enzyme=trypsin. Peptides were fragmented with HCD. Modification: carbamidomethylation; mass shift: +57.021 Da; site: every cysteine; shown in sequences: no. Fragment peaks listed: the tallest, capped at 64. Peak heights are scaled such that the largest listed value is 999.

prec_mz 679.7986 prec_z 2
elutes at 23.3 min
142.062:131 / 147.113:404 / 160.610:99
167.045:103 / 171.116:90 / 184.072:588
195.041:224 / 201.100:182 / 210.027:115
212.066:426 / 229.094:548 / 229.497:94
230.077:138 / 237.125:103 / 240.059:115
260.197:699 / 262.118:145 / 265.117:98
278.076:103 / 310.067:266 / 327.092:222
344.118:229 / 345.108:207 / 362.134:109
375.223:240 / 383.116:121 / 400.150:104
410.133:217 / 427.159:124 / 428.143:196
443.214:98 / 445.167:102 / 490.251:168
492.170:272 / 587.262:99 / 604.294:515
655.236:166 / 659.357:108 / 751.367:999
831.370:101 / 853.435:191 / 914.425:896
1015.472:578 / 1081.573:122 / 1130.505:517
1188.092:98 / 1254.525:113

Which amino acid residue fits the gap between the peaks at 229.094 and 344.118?
The two peaks differ by 115.024; this matches aspartate (D), residue mass 115.027.

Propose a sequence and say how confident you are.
{"NNDTYFNDDIK": "99%"}

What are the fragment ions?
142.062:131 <?> / 147.113:404 <y1> / 160.610:99 <?>
167.045:103 <?> / 171.116:90 <?> / 184.072:588 <?>
195.041:224 <?> / 201.100:182 <a2> / 210.027:115 <?>
212.066:426 <b2-17> / 229.094:548 <b2> / 229.497:94 <?>
230.077:138 <internal-ND> / 237.125:103 <internal-TY-28> / 240.059:115 <?>
260.197:699 <y2> / 262.118:145 <internal-FN> / 265.117:98 <internal-TY>
278.076:103 <?> / 310.067:266 <?> / 327.092:222 <b3-17>
344.118:229 <b3> / 345.108:207 <?> / 362.134:109 <?>
375.223:240 <y3> / 383.116:121 <?> / 400.150:104 <?>
410.133:217 <?> / 427.159:124 <b4-18> / 428.143:196 <b4-17>
443.214:98 <?> / 445.167:102 <b4> / 490.251:168 <y4>
492.170:272 <internal-FNDD> / 587.262:99 <y5-17> / 604.294:515 <y5>
655.236:166 <?> / 659.357:108 <?> / 751.367:999 <y6>
831.370:101 <?> / 853.435:191 <?> / 914.425:896 <y7>
1015.472:578 <y8> / 1081.573:122 <?> / 1130.505:517 <y9>
1188.092:98 <?> / 1254.525:113 <?>

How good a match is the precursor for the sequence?
m/z calculated: 679.7966. Resulting error: +3.0 ppm.

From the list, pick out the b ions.
b2, b3 and b4.

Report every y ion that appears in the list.
y1, y2, y3, y4, y5, y6, y7, y8 and y9.

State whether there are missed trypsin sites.
No, none.